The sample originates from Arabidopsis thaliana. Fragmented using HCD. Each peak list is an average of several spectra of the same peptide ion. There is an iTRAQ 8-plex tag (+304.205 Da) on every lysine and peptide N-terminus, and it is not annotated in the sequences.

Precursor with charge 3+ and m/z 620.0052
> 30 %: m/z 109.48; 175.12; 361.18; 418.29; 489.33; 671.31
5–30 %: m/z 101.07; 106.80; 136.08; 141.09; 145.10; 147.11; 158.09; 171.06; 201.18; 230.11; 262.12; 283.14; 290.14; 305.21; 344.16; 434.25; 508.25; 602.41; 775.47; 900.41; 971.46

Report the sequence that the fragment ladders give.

Precursor m/z 620.0052 at 3+ works out to 1856.994 Da neutral mass.

y-ion series, C-terminus onward, starting at 19.018 (water plus a proton):
y1 175.12: +156.10 = R
y2 290.14: +115.02 = D
y3 361.18: +71.04 = A
y4 508.25: +147.07 = F
y5 671.31: +163.06 = Y
y7 900.41: +229.10 = a gap that fits Q + T (order open)
y8 971.46: +71.05 = A
Step from the last y ion to MH+: 886.54 = a stretch that the mass alone does not identify

b series | from N-terminus | start H+ (1.007):
b1 418.29: +417.28 = L/I with the terminal +304.21
b2 489.33: +71.04 = A
b3 602.41: +113.08 = L/I

The complement of y 971.46 lies 285.14 from b 602.41: a gap that fits E + R, or V + W (order open)

That gives LAL<gap 285.14>A<gap 229.10>YFADR; these steps do not settle the rest. Read L as L or I.

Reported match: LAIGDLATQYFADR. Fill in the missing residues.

GDL accounts for the 285.14 gap (calc. 285.132).
TQ accounts for the 229.10 gap (calc. 229.106).
The peptide's calculated mass is 1856.994 Da.

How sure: firm, 99%
Assignments:
101.07: immonium Q
136.08: immonium Y
158.09: y1-NH3
175.12: y1
230.11: int(TQ)
290.14: y2
305.21: intact tag
344.16: y3-NH3
361.18: y3
418.29: b1
489.33: b2
508.25: y4
602.41: b3
671.31: y5
900.41: y7
971.46: y8